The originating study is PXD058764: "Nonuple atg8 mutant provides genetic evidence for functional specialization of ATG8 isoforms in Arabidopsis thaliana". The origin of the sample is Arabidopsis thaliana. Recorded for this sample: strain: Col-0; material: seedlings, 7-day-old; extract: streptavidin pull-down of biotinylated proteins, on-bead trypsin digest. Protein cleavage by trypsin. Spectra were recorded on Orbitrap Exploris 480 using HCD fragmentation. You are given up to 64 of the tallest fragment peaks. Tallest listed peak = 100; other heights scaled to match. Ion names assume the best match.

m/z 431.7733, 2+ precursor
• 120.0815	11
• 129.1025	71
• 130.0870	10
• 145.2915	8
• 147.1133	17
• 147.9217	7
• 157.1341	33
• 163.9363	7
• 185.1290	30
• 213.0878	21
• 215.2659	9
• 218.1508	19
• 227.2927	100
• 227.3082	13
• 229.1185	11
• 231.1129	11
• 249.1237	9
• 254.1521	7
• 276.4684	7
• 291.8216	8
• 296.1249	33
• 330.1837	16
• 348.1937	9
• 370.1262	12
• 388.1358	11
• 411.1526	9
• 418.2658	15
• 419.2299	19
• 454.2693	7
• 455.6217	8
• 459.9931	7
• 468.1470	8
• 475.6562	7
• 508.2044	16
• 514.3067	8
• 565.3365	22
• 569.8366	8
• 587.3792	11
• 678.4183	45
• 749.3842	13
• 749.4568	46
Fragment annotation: 147.1133: y1 +K, 218.1508: y2 +A, 418.2658: y4 +SL, 565.3365: y5 +F, 678.4183: y6 +L, 749.4568: y7 +A, 185.1290: b2 +IA, 129.1025: y1-H2O, 130.0870: y1-NH3, 514.3067: b5-H2O, 157.1341: a2, 330.1837: int LFS-H2O, 348.1937: int LFS, 419.2299: int ALFS, 120.0815: imm F
Interpretation: IALFSLAK [high]
Molecular formula: C42H71N9O10; Theoretical neutral mass: 861.5324 Da; Precursor error: -0.4 ppm; Cleavages seen: 6 of 7; Neutral mass: 861.532 Da; Order taken from the database: S5-L6